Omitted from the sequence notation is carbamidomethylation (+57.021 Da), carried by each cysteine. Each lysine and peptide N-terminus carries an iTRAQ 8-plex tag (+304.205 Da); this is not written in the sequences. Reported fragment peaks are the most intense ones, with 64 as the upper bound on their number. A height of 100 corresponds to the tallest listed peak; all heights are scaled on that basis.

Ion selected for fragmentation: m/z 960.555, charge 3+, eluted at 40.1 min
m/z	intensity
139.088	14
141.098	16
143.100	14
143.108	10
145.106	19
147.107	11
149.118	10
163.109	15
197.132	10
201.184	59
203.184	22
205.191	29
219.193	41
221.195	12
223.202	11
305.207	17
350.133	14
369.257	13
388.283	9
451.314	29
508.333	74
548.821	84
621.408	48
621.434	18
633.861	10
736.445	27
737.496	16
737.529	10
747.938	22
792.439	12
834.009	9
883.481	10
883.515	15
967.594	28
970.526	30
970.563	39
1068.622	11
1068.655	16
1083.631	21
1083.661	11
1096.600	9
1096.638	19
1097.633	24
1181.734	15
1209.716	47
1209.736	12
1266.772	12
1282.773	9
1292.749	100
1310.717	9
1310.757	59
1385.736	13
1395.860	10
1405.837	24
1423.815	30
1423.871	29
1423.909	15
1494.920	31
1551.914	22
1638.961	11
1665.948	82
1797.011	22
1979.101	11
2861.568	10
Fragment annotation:
  451.314 y1
  508.333 y2
  621.434 y3
  736.445 y4
  883.515 y5
  970.563 y6
  1083.631 y7
  1385.736 y10
  737.496 b1
  369.257 b1++
  967.594 b3
  1096.638 b4
  548.821 b4++
  1209.736 b5
  1310.757 b6
  1423.871 b7
  1494.920 b8
  747.938 b8++
  1551.914 b9
  1665.948 b10
  1797.011 b11
  1310.717 y9-H2O
  883.481 y14-H2O++
  1292.749 b6-H2O
  1405.837 b7-H2O
  1979.101 b13-H2O
  1181.734 a5
  1282.773 a6
  1395.860 a7
  350.133 int SFD
  1097.633 b4 M+1
Best hit: KTEEITLAGNMLSFDIGK
Est. probability: 0.99
Chemical formula: C107[13C]21H215N30[15N]3O38S
Share of listed intensity explained: 60%
Cleavages seen: 16 of 17
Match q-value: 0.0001
Order taken from the database: T2-E3

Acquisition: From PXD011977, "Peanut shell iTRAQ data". Taxon: Arachis hypogaea. The digestion used trypsin. MS used: TripleTOF 5600.